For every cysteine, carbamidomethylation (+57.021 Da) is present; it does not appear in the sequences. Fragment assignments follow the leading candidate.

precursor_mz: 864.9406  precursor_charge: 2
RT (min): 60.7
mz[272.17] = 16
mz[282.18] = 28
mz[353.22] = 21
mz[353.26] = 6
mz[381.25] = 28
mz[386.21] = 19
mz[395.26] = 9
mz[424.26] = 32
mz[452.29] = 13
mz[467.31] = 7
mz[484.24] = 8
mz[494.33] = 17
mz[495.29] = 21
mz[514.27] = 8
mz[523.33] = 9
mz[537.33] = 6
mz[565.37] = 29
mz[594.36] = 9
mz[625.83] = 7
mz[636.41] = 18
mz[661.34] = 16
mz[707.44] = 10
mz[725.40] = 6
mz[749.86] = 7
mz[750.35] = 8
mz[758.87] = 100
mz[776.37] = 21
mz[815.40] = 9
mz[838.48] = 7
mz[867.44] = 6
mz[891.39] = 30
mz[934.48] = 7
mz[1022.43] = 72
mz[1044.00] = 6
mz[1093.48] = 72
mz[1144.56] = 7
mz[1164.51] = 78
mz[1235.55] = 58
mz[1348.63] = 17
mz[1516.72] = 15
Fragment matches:
272.17	y2
386.21	y3
514.27	y4
661.34	y5
776.37	y6
891.39	y7
1022.43	y8
1093.48	y9
1164.51	y10
1235.55	y11
1348.63	y12
1516.72	y14
758.87	y14 2+
815.40	y15 2+
381.25	b4
494.33	b5
565.37	b6
636.41	b7
707.44	b8
838.48	b9
749.86	y14-H2O 2+
750.35	y14-NH3 2+
353.26	a4
282.18	int. LPA
353.22	int. PALA
424.26	int. PALAA
495.29	int. PALAAA
Call: VLPALAAAMDDFQNPR
Certainty: near certain
Formula: C76H121N21O23S | Calculated monoisotopic mass: 1727.8665 Da | Mass error: +0.1 ppm | Bond coverage: 13 of 15 | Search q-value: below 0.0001 | Observed mass: 1727.867 Da | Order taken from the database: P3-A4, P15-R16

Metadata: The sample was taken from Arabidopsis thaliana. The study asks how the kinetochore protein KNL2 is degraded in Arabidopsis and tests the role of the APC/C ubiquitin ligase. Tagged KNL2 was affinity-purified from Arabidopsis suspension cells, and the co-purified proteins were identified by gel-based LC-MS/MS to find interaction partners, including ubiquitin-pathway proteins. Sample details: extract: IgG bead affinity purification, in-gel tryptic digest. The proteins were cleaved with trypsin. Spectra from maXis.